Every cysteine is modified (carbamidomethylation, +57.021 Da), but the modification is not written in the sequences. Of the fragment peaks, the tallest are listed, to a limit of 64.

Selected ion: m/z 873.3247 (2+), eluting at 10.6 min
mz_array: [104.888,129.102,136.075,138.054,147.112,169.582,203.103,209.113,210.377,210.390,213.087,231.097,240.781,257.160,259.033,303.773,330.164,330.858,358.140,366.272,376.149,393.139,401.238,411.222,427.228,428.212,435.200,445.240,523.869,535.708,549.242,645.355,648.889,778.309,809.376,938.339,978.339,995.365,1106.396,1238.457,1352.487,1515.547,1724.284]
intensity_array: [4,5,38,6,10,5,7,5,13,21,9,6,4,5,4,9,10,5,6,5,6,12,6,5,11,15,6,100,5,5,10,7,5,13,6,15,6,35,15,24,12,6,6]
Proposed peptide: ETYNDQGCNDNCQK
Confidence: 0.99
Theoretical neutral mass: 1744.6417 Da; Precursor mass error: -3.9 ppm; Bond coverage: 9 of 13; Source protein: Hemicentin-1-like (LOC116297261, A0A6P8I0R0); Location: 87-100; Stretches of unproven order: E1-T2, D5-Q6, N9-D10, C12-Q13
Peak annotations:
* 136.075 = imm Y
* 995.365 = y8
* 1238.457 = y10
* 1106.396 = y9-NH3
* 938.339 = y7
* 778.309 = y6
* 1352.487 = y11
* 393.139 = internal YND
* 549.242 = y4
* 147.112 = y1
* 213.087 = b2-H2O
* 203.103 = a2
* 978.339 = y8-NH3
* 376.149 = b3-H2O
* 435.200 = y3
* 231.097 = b2
* 1515.547 = y12
* 129.102 = y1-H2O
* 257.160 = y2-H2O

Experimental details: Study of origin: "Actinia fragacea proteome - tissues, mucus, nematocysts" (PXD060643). The sample was obtained from Actinia fragacea. Protease for the digest: trypsin. The peptides were measured on Q Exactive HF.